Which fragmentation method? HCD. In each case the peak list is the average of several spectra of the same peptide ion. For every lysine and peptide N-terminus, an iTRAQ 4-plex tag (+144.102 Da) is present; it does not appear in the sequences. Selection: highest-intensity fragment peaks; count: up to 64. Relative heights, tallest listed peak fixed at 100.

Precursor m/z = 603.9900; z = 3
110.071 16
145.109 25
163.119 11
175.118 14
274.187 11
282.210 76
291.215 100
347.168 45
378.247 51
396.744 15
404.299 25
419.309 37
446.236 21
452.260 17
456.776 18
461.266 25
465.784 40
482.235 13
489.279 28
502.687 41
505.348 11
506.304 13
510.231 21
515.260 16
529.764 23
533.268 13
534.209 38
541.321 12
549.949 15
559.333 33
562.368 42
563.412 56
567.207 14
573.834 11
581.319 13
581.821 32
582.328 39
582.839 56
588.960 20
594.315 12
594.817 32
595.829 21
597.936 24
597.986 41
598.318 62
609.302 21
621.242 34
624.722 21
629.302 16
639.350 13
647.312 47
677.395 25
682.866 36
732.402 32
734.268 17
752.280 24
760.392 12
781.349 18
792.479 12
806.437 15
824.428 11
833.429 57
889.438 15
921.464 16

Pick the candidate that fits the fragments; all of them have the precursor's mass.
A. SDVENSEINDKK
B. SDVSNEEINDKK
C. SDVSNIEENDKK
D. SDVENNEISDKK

C, namely SDVSNIEENDKK.

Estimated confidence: 99%
Annotated peaks: 145.109 tag ion, 274.187 y1-NH3, 282.210 y2++, 291.215 y1, 347.168 b2, 396.744 y4++, 446.236 b3, 452.260 y5-H2O++, 461.266 y5++, 515.260 b4-H2O, 533.268 b4, 563.412 y2, 582.328 y7++, 582.839 y7++ M+1, 597.986 precursor-H2O+++, 598.318 precursor-NH3+++, 629.302 b5-H2O, 639.350 y8++, 647.312 b5, 682.866 y9++, 732.402 y10++, 760.392 b6, 792.479 y4, 889.438 b7